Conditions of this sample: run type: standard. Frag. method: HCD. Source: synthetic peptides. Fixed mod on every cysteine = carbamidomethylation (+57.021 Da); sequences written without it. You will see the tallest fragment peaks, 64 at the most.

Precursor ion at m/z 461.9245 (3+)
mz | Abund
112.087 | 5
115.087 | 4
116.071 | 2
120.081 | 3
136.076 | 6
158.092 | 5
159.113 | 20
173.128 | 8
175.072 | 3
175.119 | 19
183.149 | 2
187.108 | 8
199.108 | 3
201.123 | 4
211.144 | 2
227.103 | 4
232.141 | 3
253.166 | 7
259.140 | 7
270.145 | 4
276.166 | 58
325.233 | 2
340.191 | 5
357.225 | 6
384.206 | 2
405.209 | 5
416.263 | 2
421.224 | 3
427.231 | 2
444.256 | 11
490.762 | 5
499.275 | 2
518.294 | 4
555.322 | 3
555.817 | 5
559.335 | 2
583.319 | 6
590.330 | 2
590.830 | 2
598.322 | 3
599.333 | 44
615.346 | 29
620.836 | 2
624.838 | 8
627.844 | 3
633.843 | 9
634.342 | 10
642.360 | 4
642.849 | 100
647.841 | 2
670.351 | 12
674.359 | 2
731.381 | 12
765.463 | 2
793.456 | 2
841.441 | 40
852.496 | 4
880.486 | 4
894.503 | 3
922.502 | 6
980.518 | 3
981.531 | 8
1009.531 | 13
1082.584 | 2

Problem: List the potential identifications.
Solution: VSSLRPEPLETR
P(correct): 99%
Other contenders: none

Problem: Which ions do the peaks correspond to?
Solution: 112.087 [imm(R-NH3)]; 158.092 [y1-NH3]; 159.113 [a2]; 173.128 [SL-CO internal]; 175.072 [SS internal]; 175.119 [y1]; 183.149 [PL-CO internal]; 187.108 [b2]; 199.108 [PE-CO internal]; 201.123 [SL internal]; 211.144 [PL internal]; 227.103 [PE internal]; 259.140 [y2-NH3]; 276.166 [y2]; 357.225 [SLR internal]; 405.209 [y3]; 421.224 [y7++]; 444.256 [SSLR internal]; 490.762 [y8-NH3++]; 499.275 [y8++]; 518.294 [y4]; 555.817 [y9++]; 590.330 [y10-H2O++]; 590.830 [y10-H2O++ 13C]; 598.322 [y5-NH3]; 599.333 [y10++]; 615.346 [y5]; 633.843 [y11-H2O++]; 634.342 [y11-NH3++]; 642.849 [y11++]; 841.441 [y7]; 980.518 [y8-NH3]

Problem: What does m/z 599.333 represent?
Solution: It is y10++ at m/z 599.333: the last 10 residues (SLRPEPLETR), charge 2+.